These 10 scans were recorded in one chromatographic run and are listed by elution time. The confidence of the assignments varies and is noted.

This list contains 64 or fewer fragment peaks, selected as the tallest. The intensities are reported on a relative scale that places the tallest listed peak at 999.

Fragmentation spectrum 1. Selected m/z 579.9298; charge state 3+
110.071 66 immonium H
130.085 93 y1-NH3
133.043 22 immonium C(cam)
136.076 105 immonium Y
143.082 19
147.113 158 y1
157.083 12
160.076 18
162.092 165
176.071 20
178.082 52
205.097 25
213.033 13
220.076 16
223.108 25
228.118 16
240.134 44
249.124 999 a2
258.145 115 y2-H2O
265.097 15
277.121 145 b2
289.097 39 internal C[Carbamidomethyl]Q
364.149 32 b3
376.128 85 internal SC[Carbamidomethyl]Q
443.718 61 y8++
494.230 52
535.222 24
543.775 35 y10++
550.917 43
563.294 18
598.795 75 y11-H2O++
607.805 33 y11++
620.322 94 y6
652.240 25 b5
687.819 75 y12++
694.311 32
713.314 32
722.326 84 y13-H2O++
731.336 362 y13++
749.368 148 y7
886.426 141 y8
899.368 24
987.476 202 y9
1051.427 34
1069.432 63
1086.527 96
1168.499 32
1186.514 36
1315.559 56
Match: [Delta:H(2)C(2)]-SYSC[Carbamidomethyl]QVTHEGSTVEK (prob. 0.75); or other (prob. 0.25)

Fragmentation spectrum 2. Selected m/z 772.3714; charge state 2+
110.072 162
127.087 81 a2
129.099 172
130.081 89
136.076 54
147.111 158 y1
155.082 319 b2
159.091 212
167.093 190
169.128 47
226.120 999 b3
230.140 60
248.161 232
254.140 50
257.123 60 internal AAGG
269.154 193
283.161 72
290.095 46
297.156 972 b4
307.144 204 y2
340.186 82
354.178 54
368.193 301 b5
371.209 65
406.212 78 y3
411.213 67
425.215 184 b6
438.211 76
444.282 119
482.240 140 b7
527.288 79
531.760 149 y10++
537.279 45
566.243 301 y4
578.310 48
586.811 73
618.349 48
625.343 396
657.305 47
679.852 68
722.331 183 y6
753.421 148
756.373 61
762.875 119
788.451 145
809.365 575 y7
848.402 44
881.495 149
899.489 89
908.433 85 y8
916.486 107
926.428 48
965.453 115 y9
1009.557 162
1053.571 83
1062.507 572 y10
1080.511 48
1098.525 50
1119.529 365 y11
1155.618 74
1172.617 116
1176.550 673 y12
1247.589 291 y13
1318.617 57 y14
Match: [Delta:H(2)C(2)]-AGAAAGGPGVSGVC[Carbamidomethyl]VC[Carbamidomethyl]K (prob. 0.90)
Modified residues: an acetaldehyde adduct on the N-terminus, carbamidomethylation on C14 and carbamidomethylation on C16
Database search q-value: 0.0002
Protein: Insulin-like growth factor-binding protein 7 (IGFBP7, Q16270)
Protein positions: 98-114

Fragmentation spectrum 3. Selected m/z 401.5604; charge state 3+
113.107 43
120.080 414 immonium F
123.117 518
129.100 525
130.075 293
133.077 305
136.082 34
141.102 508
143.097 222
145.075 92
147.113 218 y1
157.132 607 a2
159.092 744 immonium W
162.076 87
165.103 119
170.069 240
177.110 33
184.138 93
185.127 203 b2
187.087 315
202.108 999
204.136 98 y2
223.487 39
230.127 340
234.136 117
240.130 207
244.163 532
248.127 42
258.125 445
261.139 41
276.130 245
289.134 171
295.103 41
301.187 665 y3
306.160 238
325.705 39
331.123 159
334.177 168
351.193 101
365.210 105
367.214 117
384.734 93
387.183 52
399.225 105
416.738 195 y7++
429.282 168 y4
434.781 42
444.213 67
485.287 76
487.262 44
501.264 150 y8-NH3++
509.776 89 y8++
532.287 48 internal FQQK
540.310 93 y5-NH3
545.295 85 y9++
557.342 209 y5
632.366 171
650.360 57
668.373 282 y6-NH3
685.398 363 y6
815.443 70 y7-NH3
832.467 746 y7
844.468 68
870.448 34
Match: LAWFQQKPGK (prob. 0.99)
Modified residues: none
Elemental formula: C58H87N15O13
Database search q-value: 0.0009

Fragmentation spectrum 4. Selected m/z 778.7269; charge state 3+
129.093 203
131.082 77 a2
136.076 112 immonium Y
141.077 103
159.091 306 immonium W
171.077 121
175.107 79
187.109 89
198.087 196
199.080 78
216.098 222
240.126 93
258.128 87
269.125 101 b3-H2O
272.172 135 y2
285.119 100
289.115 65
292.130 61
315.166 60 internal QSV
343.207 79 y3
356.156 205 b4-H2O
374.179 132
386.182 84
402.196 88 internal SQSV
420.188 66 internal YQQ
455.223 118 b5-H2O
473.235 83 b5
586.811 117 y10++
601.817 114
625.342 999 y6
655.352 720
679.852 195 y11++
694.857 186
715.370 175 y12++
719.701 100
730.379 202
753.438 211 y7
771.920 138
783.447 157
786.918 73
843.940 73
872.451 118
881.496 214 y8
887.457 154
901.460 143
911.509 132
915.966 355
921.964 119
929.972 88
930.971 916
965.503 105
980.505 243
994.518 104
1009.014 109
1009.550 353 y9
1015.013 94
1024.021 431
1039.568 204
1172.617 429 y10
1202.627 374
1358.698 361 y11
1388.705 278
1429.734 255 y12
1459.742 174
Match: ASQSVS[Dehydrated]SYLAWYQQKPGQAPR (prob. 0.40); or ASQSVSS[Dehydrated]YLAWYQQKPGQAPR (prob. 0.40); or other (prob. 0.20)
The doubt is over which residue is modified.

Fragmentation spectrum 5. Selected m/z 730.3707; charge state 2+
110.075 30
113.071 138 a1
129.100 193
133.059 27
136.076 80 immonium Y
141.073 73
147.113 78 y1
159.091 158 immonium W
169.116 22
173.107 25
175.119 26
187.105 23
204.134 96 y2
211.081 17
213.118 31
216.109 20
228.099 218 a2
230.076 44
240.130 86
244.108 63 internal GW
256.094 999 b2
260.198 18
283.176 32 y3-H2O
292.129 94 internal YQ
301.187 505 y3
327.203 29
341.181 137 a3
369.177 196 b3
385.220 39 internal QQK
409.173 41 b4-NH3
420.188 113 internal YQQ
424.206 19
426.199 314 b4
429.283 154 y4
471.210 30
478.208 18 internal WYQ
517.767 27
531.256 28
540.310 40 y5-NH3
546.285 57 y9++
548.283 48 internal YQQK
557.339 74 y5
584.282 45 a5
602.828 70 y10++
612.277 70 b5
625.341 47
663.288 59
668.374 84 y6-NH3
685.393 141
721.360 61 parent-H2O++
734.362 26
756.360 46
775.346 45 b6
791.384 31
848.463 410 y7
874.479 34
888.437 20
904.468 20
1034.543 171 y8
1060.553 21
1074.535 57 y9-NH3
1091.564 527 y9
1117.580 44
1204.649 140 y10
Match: [Delta:H(2)C(2)]-NDLGWYQQKPGK (prob. 0.90)
Modified residues: an acetaldehyde adduct on the N-terminus
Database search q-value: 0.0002

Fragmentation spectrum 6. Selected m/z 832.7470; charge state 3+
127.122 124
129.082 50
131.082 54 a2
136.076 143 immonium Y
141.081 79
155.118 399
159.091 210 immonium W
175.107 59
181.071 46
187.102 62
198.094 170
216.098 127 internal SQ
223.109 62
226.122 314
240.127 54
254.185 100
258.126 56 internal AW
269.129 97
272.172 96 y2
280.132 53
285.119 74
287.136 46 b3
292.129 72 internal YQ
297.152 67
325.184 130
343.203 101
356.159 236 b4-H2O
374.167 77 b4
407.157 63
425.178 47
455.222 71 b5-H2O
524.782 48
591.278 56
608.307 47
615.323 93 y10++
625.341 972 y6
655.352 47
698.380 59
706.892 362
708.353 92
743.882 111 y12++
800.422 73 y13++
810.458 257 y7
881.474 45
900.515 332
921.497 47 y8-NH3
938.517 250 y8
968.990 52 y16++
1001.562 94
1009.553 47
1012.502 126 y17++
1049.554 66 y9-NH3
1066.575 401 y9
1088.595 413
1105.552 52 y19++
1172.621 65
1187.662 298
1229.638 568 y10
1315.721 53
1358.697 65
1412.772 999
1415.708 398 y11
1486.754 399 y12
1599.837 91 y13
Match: ASQSVSSSYLAWYQQK[Carbamidomethyl]PGQAPR (prob. 0.90)
Modified residues: carbamidomethylation on K16
Elemental formula: C110H166N32O35
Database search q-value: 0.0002
Protein: Immunoglobulin kappa variable 3-20 (IGKV3-20, P01619)
Protein positions: 45-66

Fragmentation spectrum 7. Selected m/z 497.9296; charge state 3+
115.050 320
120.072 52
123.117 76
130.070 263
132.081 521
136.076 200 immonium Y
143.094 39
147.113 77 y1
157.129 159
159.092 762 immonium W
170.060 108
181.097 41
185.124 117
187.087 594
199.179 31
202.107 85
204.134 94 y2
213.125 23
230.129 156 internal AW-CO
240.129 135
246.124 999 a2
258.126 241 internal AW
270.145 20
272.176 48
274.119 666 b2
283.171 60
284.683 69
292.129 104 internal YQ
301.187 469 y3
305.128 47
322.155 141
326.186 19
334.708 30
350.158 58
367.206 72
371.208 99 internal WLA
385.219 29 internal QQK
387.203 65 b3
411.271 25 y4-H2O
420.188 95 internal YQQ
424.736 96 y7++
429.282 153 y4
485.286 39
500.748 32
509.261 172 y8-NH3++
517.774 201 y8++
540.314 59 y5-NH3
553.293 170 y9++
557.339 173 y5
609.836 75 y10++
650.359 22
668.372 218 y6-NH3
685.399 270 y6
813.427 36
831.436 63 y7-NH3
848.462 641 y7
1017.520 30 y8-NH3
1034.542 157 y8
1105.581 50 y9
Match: SWLAWYQQKPGK (prob. 0.99)
Modified residues: none
Elemental formula: C72H102N18O17
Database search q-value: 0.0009

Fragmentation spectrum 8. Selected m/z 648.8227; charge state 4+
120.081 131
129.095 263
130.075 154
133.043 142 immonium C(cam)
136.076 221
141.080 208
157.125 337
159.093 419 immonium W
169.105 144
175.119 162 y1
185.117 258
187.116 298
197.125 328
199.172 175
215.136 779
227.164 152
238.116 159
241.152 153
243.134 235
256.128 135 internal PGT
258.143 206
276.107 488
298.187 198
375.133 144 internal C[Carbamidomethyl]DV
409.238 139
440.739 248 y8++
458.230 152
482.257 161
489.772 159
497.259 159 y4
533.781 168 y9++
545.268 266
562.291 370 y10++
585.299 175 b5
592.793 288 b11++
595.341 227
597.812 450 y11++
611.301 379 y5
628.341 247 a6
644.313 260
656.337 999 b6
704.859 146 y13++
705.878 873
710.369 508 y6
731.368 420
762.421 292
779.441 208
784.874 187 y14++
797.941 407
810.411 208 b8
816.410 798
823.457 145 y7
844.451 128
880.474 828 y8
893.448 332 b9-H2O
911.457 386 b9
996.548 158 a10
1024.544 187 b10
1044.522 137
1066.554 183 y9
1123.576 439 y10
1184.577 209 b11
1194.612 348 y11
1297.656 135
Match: VDRDVAPGTLC[Carbamidomethyl]DVAGWGIVNH[Carbamidomethyl]AGR (prob. 0.70); or other (prob. 0.30)

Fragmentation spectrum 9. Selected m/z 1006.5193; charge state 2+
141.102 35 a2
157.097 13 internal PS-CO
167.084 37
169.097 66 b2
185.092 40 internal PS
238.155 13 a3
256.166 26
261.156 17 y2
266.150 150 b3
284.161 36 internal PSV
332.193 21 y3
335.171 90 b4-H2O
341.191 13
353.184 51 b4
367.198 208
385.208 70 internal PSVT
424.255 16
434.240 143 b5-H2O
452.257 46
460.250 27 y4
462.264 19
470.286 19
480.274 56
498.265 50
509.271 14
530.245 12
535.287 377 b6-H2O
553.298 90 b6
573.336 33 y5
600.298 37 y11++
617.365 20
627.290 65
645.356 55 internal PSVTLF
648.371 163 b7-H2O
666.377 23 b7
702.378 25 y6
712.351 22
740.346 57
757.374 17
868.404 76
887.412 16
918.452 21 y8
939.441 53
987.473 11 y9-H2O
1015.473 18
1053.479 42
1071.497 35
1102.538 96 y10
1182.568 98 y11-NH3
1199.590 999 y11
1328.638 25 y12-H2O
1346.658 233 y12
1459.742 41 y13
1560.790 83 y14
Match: [Delta:H(2)C(2)]-AAPSVTLFPPSSEELQANK (prob. 0.90)
Modified residues: an acetaldehyde adduct on the N-terminus
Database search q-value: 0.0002

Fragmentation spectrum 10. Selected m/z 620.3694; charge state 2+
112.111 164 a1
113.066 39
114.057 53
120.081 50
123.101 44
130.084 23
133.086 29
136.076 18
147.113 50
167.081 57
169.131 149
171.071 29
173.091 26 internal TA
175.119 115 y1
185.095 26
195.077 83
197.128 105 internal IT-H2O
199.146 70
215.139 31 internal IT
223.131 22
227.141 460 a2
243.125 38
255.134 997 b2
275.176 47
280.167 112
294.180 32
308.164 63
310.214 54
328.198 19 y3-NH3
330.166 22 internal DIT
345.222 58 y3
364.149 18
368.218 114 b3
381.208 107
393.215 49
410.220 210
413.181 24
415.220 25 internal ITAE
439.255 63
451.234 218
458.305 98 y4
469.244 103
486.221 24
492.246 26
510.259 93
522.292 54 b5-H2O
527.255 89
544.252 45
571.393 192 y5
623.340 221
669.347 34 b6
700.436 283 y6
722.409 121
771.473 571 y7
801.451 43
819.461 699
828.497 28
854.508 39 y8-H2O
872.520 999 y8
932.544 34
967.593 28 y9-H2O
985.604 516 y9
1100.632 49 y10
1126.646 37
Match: [Delta:H(2)C(2)]-LDITAEILAVR (prob. 0.85); or other (prob. 0.15)
Modified residues: an acetaldehyde adduct on the N-terminus
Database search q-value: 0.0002
Protein: BPI fold-containing family A member 1 (BPIFA1, Q9NP55)
Protein positions: 157-167

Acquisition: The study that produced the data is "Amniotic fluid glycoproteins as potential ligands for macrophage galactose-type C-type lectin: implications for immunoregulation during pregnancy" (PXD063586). Derived from Homo sapiens. Digestion enzyme: trypsin. What were the spectra measured on? Orbitrap Exploris 480.